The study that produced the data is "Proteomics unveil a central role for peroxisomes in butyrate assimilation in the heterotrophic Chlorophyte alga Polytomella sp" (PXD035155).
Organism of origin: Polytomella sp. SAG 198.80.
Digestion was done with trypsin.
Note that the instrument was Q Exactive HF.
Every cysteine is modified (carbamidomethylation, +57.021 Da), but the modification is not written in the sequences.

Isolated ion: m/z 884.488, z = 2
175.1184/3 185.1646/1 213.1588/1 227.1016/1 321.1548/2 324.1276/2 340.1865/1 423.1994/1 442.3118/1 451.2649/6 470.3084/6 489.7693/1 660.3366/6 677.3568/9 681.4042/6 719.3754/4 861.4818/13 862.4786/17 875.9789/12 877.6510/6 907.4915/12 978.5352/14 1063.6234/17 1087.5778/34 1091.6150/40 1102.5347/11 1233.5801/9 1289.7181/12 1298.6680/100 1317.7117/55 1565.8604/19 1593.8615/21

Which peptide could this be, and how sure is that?
#1 VLTRPNPEALPEIYR, secure

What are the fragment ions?
1298.6680 = y11 | 1317.7117 = b12 | 1091.6150 = b10 | 1087.5778 = y9 | 1593.8615 = b14 | 1565.8604 = a14 | 1063.6234 = a10 | 978.5352 = b9 | 861.4818 = y7 | 875.9789 = precursor-NH3^2+ | 1289.7181 = a12 | 907.4915 = b8 | 677.3568 = y5 | 451.2649 = y3 | 660.3366 = y5-NH3 | 470.3084 = b4 | 681.4042 = b6 | 719.3754 = y12-NH3^2+ | 175.1184 = y1 | 321.1548 = y2-NH3 | 340.1865 = int(LPE) | 213.1588 = b2 | 442.3118 = a4 | 227.1016 = int(PE) | 185.1646 = a2 | 489.7693 = b9^2+

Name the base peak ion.
m/z 1298.6680 corresponds to y11, i.e. the last 11 residues (PNPEALPEIYR), charge 1+.

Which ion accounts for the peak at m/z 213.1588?
m/z 213.1588 is due to b2, that is, the first 2 residues (VL), charge 1+.